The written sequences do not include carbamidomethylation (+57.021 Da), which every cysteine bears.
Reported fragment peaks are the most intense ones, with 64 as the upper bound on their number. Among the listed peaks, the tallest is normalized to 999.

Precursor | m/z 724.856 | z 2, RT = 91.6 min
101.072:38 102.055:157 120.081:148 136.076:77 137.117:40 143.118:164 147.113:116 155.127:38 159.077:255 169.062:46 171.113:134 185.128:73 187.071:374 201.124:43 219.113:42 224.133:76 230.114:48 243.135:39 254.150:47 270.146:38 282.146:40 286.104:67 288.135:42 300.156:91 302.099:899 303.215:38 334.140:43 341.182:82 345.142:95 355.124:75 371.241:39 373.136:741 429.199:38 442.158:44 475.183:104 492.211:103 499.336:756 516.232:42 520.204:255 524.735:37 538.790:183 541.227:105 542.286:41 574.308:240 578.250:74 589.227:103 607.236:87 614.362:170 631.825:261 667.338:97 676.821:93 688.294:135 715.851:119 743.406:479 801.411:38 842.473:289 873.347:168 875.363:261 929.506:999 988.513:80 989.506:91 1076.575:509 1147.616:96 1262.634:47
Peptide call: DADAFSVEDPVRK - almost certain, 99%
Elemental formula: C62H97N17O23
Calculated monoisotopic mass: 1447.6943 Da
Share of listed intensity explained: 77%
Backbone bonds with an ion: 11 of 12
Taxon: Homo sapiens
Explained peaks: 102.055 is imm(E) | 120.081 is imm(F) | 147.113 is y1 | 159.077 is a2 | 169.062 is b2-H2O | 187.071 is b2 | 219.113 is int(AF) | 302.099 is b3 | 303.215 is y2 | 334.140 is int(DAF) | 345.142 is a4 | 355.124 is b4-H2O | 373.136 is b4 | 492.211 is a5 | 499.336 is y4 | 520.204 is b5 | 538.790 is y9++ | 574.308 is y10++ | 589.227 is b6-H2O | 607.236 is b6 | 614.362 is y5 | 631.825 is y11++ | 667.338 is y12++ | 688.294 is b7-H2O | 715.851 is parent-H2O++ | 743.406 is y6 | 842.473 is y7 | 929.506 is y8 | 1076.575 is y9 | 1147.616 is y10 | 1262.634 is y11

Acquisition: Sample origin: Homo sapiens. SILAC-labelled rho0 and 143B.TK- cells mixed; proteome analysed unfractionated or pH-fractionated; peptides fractionated and TiO2-enriched for phosphopeptides; ubiquitin remnant enrichment; shotgun LC-MS/MS on Q Exactive. Recorded for this sample: material: cells; strain: 143B.TK- and its rho0 derivative (mixed); method: SILAC labelling, Q Exactive; silac mix: rho0 cells versus parental 143B.TK- cells; extract: TiO2 phosphopeptide enrichment. How were the ions fragmented? By HCD.